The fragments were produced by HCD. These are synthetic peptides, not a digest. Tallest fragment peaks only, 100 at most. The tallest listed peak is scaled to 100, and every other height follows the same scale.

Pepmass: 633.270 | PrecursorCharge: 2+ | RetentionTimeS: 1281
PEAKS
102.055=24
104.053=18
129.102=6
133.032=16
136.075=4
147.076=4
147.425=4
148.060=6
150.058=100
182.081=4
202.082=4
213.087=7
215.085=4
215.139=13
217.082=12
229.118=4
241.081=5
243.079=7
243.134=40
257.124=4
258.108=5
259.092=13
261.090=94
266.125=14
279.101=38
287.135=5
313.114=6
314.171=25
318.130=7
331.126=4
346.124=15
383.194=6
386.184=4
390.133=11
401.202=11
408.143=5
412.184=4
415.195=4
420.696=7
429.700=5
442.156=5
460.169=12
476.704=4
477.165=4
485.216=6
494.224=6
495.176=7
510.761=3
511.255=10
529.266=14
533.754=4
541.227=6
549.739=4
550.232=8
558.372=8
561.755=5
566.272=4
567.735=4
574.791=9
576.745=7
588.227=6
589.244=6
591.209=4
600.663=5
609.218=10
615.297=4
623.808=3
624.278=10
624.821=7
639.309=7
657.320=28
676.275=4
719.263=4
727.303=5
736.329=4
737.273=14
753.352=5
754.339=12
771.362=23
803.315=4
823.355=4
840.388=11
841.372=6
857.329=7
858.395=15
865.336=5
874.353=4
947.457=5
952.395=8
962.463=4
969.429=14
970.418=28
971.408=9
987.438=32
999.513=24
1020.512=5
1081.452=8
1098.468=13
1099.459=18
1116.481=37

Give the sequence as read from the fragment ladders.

The precursor, m/z 633.270 with charge state 2+, has neutral mass 1264.525 Da.

In the y series, reading runs from the C-terminus and begins at water plus a proton (19.018):
y1 150.058: +131.040 = M
y2 279.101: +129.043 = E
y3 408.143: +129.042 = E
y4 495.176: +87.033 = S
y5 609.218: +114.042 = N
y6 737.273: +128.055 = Q
y7 865.336: +128.063 = Q
MH+ minus the last y ion: 400.20 = residues left unassigned

Starting from a proton (1.007), the b series reads from the N-terminus:
b2 243.134: +242.127 = a gap, perhaps E + L/I, or K + N
b3 314.171: +71.037 = A
b4 401.202: +87.031 = S
b5 529.266: +128.064 = Q
b6 657.320: +128.054 = Q
b7 771.362: +114.042 = N
b8 858.395: +87.033 = S
b9 987.438: +129.043 = E
b10 1116.481: +129.043 = E
How far from the last b ion to MH+ minus water? 131.04 = M

The steps fix [242.127]ASQQNSEEM, where a mass stands for residues that they leave open.

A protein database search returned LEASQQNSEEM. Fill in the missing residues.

242.127 = LE (calculated 242.127)
Total: 1264.524 Da calculated, 1264.525 Da from the precursor.

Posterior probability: 99%
Labelled peaks: {"102.055": "imm. E", "104.053": "imm. M", "150.058": "y1", "202.082": "int NS", "215.139": "a2", "217.082": "int SE", "241.081": "int EE-H2O", "243.134": "b2", "257.124": "int QQ", "259.092": "int EE", "261.090": "y2-H2O", "279.101": "y2", "287.135": "int ASQ", "313.114": "int NSE-H2O", "314.171": "b3", "331.126": "int NSE", "346.124": "int SEE", "383.194": "b4-H2O", "390.133": "y3-H2O", "401.202": "b4", "408.143": "y3", "415.195": "int ASQQ", "460.169": "int NSEE", "477.165": "y4-H2O", "495.176": "y4", "511.255": "b5-H2O", "529.266": "b5", "591.209": "y5-H2O", "609.218": "y5", "639.309": "b6-H2O", "657.320": "b6", "719.263": "y6-H2O", "737.273": "y6", "753.352": "b7-H2O", "754.339": "b7-NH3", "771.362": "b7", "840.388": "b8-H2O", "841.372": "b8-NH3", "858.395": "b8", "865.336": "y7", "969.429": "b9-H2O", "970.418": "b9-NH3", "987.438": "b9", "1098.468": "b10-H2O", "1099.459": "b10-NH3", "1116.481": "b10"}